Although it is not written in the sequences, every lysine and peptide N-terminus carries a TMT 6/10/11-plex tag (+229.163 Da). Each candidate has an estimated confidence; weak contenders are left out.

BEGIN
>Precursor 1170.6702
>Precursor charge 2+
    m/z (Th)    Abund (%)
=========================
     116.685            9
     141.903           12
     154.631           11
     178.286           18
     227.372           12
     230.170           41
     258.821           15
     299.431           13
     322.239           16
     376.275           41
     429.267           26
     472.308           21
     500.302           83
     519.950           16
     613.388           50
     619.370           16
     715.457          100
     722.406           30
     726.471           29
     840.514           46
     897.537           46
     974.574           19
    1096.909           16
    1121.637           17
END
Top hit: AAGALLNGPPQFSTAPEIK, 99%
PTMs: only the fixed ones; Monoisotopic mass: 2339.3255 Da; Error: +0.2 ppm; Source protein: CCR4-NOT transcription complex subunit 3 (CNOT3, A0A8C0M1P4); Organism: Canis lupus; Neutral mass: 2339.326 Da
Marked peaks: 230.170 [whole tag]; 376.275 [y1]; 429.267 [b3]; 472.308 [a4]; 500.302 [b4]; 613.388 [b5]; 715.457 [y4]; 722.406 [y11 2+]; 726.471 [b6]; 840.514 [b7]; 897.537 [b8]; 974.574 [y7]; 1121.637 [y8]

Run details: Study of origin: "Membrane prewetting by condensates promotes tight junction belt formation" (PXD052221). Sample from Canis lupus familiaris. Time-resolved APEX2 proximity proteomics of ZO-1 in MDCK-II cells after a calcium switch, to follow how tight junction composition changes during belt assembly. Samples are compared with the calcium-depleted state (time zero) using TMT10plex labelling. The digest was prepared with trypsin. Source instrument: Orbitrap Fusion Lumos.